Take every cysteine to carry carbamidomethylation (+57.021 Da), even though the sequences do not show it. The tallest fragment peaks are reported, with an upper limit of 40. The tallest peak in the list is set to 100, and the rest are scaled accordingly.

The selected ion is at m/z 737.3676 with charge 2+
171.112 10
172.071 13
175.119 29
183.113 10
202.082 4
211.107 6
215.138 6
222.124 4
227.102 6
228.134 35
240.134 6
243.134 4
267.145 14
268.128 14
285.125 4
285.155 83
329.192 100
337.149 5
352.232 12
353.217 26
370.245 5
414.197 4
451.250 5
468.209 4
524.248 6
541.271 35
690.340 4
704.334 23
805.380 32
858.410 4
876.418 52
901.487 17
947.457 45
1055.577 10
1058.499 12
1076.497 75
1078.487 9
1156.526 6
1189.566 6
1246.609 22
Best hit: LNGIEAATYPDGPR
Probability correct: 99%
Modified residues: none | Formula: C64H100N18O22 | Theoretical neutral mass: 1472.7260 Da | Mass error: -3.6 ppm | Matched intensity: 80% | Bonds covered: 10 of 13 | Order taken from the database: L1-N2, P10-D11, G12-P13
Annotation:
int GI: 171.112
int NG: 172.071
y1: 175.119
b2-NH3: 211.107
int IE-CO: 215.138
b2: 228.134
int IE: 243.134
b3-H2O: 267.145
b3-NH3: 268.128
b3: 285.155
y3: 329.192
int NGIE: 414.197
y5-NH3: 524.248
y5: 541.271
y6: 704.334
y7: 805.380
y8-H2O: 858.410
y8: 876.418
y9: 947.457
y10: 1076.497
y12: 1246.609

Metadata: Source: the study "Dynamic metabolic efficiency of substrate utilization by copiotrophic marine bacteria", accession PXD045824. Organisms in this study: Alteromonas macleodii and Ruegeria pomeroyi DSS-3. The enzyme used for digestion was trypsin. What were the spectra measured on? Orbitrap Fusion.